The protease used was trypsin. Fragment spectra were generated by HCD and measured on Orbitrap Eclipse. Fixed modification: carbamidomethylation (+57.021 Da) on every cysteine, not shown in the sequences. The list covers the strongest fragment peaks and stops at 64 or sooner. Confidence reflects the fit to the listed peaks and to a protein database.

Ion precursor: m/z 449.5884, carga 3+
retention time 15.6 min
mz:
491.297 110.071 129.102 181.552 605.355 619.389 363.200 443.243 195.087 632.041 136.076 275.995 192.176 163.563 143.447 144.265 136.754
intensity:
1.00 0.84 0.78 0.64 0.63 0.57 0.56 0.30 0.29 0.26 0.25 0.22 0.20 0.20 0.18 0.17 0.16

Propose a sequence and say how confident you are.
{"HGLYEKKKTSR": "99%"}

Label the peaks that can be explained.
- 110.07: imm(H)
- 136.08: imm(Y)
- 195.09: b2
- 363.20: y3
- 491.30: y4
- 605.36: y10²⁺
- 619.39: y5